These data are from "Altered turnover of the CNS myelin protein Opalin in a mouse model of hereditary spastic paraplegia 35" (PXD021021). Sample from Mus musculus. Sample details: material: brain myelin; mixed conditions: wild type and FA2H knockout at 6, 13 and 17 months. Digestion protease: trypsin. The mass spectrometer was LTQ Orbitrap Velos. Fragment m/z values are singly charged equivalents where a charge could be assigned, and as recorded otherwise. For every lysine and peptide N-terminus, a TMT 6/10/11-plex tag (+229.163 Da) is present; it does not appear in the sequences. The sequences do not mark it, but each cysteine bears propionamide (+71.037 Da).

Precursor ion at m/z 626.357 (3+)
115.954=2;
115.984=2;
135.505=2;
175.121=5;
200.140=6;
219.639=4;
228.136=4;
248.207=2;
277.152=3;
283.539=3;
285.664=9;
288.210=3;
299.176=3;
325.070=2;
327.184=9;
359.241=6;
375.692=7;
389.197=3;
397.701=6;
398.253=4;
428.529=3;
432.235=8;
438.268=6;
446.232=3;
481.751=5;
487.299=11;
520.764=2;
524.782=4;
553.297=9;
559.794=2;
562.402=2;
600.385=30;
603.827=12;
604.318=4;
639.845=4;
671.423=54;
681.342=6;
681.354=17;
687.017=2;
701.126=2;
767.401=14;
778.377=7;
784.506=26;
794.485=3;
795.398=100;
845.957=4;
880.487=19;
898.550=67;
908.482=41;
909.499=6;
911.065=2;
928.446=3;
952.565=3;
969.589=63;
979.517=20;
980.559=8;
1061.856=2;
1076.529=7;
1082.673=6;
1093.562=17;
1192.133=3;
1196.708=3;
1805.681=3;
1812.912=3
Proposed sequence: AHDQNLANLALQALR
How sure: 0.99
Chemical formula: C78[13C]4H138N25[15N]O24
Calculated monoisotopic mass: 1876.0482 Da
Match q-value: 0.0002
Measured neutral mass: 1876.049 Da
Residues the ladder does not order: A1-H2, A13-L14
Interpreted peaks: b5 (795.398), y8 (898.550), y9 (969.589), y6 (671.423), b6 (908.482), y5 (600.385), y7 (784.506), b7 (979.517), a6 (880.487), b4 (681.354), b8 (1093.562), a5 (767.401), b9²⁺ (603.827), y4 (487.299), b3 (553.297), b8-NH3 (1076.529), b5-NH3 (778.377), b2 (438.268), y10 (1082.673), internal NL-CO (200.140), y3 (359.241), y1 (175.121), b7-NH3²⁺ (481.751), b2²⁺ (219.639), internal NL (228.136), y11 (1196.708), b3²⁺ (277.152), b6-NH3²⁺ (446.232), y9-NH3 (952.565), b5-H2O²⁺ (389.197)